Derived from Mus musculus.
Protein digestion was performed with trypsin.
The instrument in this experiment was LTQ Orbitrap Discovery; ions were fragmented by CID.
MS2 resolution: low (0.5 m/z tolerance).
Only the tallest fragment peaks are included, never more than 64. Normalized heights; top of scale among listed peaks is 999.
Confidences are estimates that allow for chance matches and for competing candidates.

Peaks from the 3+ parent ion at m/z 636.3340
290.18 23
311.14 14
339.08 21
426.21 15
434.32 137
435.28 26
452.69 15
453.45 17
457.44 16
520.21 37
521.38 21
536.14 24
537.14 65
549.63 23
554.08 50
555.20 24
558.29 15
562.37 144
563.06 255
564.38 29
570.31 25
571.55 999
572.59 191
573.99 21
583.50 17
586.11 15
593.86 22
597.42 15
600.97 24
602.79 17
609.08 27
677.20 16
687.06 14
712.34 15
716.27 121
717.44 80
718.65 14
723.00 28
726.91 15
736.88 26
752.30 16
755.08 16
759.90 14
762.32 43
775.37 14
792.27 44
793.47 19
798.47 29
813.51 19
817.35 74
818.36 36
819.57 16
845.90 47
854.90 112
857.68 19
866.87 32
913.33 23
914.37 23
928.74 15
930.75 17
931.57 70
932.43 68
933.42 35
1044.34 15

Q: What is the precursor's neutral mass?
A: Mass (neutral) 1905.980 Da, computed as (m/z − 1.00728) × 3.

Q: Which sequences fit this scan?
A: VVLNKADM[Oxidation]VETQQLM[Oxidation]R (very high)

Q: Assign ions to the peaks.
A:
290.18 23 unknown
311.14 14 unknown
339.08 21 unknown
426.21 15 unknown
434.32 137 unknown
435.28 26 unknown
452.69 15 unknown
453.45 17 unknown
457.44 16 unknown
520.21 37 unknown
521.38 21 unknown
536.14 24 b_5-18
537.14 65 b_5-17
549.63 23 unknown
554.08 50 b_5
555.20 24 b_5 iso1
558.29 15 unknown
562.37 144 unknown
563.06 255 y_4
564.38 29 unknown
570.31 25 unknown
571.55 999 unknown
572.59 191 unknown
573.99 21 unknown
583.50 17 unknown
586.11 15 unknown
593.86 22 unknown
597.42 15 unknown
600.97 24 unknown
602.79 17 unknown
609.08 27 unknown
677.20 16 unknown
687.06 14 unknown
712.34 15 unknown
716.27 121 unknown
717.44 80 unknown
718.65 14 unknown
723.00 28 unknown
726.91 15 unknown
736.88 26 b_13^2+
752.30 16 unknown
755.08 16 unknown
759.90 14 unknown
762.32 43 unknown
775.37 14 unknown
792.27 44 y_6
793.47 19 y_6 iso1
798.47 29 y_13^2+
813.51 19 unknown
817.35 74 unknown
818.36 36 unknown
819.57 16 unknown
845.90 47 unknown
854.90 112 y_14^2+
857.68 19 unknown
866.87 32 b_15^2+
913.33 23 unknown
914.37 23 unknown
928.74 15 unknown
930.75 17 unknown
931.57 70 unknown
932.43 68 unknown
933.42 35 unknown
1044.34 15 unknown

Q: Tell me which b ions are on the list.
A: b5, b13 and b15.

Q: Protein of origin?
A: EH domain-containing protein 2 (Ehd2, Q8BH64), residues 216 to 231.